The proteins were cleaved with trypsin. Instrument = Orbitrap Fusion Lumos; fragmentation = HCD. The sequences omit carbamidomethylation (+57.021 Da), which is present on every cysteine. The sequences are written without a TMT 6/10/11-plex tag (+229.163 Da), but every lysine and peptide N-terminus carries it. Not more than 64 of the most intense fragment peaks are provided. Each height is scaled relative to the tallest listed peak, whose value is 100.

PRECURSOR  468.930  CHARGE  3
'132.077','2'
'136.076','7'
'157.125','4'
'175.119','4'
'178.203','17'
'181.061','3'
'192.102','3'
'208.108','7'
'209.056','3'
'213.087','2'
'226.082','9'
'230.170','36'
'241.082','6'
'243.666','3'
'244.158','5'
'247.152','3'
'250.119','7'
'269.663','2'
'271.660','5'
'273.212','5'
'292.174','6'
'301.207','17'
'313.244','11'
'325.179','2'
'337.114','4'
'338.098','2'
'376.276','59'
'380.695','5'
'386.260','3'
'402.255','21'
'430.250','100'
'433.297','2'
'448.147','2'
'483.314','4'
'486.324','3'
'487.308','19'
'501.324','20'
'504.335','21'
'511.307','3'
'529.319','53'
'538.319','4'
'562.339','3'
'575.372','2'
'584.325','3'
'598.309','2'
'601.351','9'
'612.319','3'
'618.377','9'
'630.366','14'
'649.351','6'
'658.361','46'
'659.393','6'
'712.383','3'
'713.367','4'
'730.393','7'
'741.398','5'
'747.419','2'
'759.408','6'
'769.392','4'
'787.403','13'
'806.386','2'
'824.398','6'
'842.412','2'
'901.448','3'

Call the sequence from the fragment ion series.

In neutral form, the 3+ precursor at m/z 468.930 has a mass of 1403.768 Da.

y series, C-terminal residue first, counted from water plus a proton (19.018):
y1 376.276: +357.258 = K(+229.16)
y2 504.335: +128.059 = Q
y3 618.377: +114.042 = N
y4 747.419: +129.042 = E
Step from the final y ion to the whole peptide (MH+): 657.36 = an unassigned stretch

Beginning at a proton (1.007), read the b ions from the N-terminus:
b1 301.207: +300.200 = A with the terminal +229.16
b2 430.250: +129.043 = E
b3 529.319: +99.069 = V
b4 658.361: +129.042 = E
b5 787.403: +129.042 = E
b6 901.448: +114.045 = N
Remainder from the last b ion to MH+ minus water: 485.32 = possibly K(+229.16) + Q

Peptide: AEVEENQK | calculated mass: 1403.766 Da.

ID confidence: near certain, 99%
Fragment annotation: 230.170 -> whole tag; 244.158 -> y2-NH3 2+; 273.212 -> a1; 301.207 -> b1; 376.276 -> y1; 402.255 -> a2; 430.250 -> b2; 486.324 -> y2-H2O; 487.308 -> y2-NH3; 501.324 -> a3; 504.335 -> y2; 511.307 -> b3-H2O; 529.319 -> b3; 601.351 -> y3-NH3; 618.377 -> y3; 630.366 -> a4; 658.361 -> b4; 730.393 -> y4-NH3; 747.419 -> y4; 759.408 -> a5; 769.392 -> b5-H2O; 787.403 -> b5; 901.448 -> b6